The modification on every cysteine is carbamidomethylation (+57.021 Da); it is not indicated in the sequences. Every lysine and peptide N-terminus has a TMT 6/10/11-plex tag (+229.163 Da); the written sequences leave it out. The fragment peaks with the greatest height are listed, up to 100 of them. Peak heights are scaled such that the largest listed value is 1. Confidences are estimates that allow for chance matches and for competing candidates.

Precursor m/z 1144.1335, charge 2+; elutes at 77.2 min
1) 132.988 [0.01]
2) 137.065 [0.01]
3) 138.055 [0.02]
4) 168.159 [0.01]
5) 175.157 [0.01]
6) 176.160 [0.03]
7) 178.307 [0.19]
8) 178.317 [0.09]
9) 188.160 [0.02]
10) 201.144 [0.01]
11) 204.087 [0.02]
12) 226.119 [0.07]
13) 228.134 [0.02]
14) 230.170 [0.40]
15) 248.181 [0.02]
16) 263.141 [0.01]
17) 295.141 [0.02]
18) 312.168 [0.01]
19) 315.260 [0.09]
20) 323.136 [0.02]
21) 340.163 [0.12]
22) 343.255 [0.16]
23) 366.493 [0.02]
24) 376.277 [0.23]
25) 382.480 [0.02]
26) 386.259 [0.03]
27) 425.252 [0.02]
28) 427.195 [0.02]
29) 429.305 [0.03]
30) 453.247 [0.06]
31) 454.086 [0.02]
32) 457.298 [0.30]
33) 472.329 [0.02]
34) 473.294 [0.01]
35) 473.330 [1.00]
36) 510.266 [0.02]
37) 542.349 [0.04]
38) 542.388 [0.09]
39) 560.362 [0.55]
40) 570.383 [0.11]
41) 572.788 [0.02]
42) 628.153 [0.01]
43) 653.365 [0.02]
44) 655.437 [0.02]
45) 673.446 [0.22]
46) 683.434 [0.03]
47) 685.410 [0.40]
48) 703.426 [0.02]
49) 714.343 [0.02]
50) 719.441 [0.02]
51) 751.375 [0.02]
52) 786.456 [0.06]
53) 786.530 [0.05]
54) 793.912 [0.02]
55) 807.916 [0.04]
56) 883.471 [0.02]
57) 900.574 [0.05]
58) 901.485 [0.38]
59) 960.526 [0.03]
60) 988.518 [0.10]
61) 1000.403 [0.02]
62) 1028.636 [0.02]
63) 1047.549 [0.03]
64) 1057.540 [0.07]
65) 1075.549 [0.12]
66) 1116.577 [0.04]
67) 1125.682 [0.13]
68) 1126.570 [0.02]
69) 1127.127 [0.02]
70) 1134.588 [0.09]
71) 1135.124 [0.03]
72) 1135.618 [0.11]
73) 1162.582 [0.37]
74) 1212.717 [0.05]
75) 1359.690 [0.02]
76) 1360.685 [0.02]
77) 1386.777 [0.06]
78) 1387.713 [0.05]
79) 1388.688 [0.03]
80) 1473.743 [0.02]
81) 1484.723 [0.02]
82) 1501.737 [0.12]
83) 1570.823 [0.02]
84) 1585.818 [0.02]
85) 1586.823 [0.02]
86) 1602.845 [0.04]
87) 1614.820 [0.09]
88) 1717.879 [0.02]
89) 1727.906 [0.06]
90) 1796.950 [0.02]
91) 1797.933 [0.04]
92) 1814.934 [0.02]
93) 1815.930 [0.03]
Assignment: LNIDTDSSSPQNIISPK (99%)
Calculated monoisotopic mass: 2286.2473 Da; Precursor mass error: +2.3 ppm; Bonds covered: 16 of 16; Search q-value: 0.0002; Observed mass: 2286.252 Da; Order not shown by the fragments: none
Labelled peaks:
mz,ion
226.119,int. PQ
228.134,int. NI
230.170,whole tag
315.260,a1
340.163,int. PQN
343.255,b1
376.277,y1
427.195,int. SPQN
429.305,a2
453.247,int. PQNI
457.298,b2
473.330,y2
542.349,y3-H2O
542.388,a3
560.362,y3
570.383,b3
653.365,int. PQNIIS
655.437,y4-H2O
673.446,y4
685.410,b4
786.456,b5
786.530,y5
883.471,b6-H2O
900.574,y6
901.485,b6
960.526,a7
988.518,b7
1028.636,y7
1047.549,a8
1057.540,b8-H2O
1075.549,b8
1125.682,y8
1134.588,a9
1135.124,precursor-H2O++
1135.618,precursor-NH3++
1162.582,b9
1212.717,y9
1386.777,y11
1473.743,a12
1484.723,b12-NH3
1501.737,b12
1585.818,y13-NH3
1586.823,a13
1602.845,y13
1614.820,b13
1717.879,y14
1727.906,b14
1814.934,b15
1815.930,b15 13C

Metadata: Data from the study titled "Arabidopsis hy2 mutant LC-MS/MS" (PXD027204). Source organism: Arabidopsis thaliana. Experimental condition: strain: Col-4; material: seedlings; genotype: wild type; medium: half-strength Murashige and Skoog, 1% sucrose, agar; fraction: 5. Cleaved with trypsin. Instrument and fragmentation method: Orbitrap Fusion Lumos, HCD.